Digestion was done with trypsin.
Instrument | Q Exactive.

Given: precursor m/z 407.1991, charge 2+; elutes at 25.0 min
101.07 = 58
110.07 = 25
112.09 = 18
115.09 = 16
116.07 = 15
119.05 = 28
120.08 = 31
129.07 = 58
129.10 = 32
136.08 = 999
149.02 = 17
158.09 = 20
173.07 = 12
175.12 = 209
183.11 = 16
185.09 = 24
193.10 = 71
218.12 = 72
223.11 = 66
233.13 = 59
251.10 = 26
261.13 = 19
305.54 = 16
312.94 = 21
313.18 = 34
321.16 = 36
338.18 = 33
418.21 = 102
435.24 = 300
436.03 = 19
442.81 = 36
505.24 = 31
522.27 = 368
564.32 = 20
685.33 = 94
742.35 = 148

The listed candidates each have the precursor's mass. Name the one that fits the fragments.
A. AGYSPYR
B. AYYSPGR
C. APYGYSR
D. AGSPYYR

The answer is A.

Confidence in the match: 99%
Annotation:
ion	m/z
a2	101.07
R-NH3 immonium	112.09
b2	129.07
Y immonium	136.08
y1-NH3	158.09
y1	175.12
internal SP	185.09
internal YS-CO	223.11
internal PY-CO	233.13
internal YS	251.10
internal PY	261.13
y2-NH3	321.16
y2	338.18
y3-NH3	418.21
y3	435.24
y4-NH3	505.24
y4	522.27
y5	685.33
y6	742.35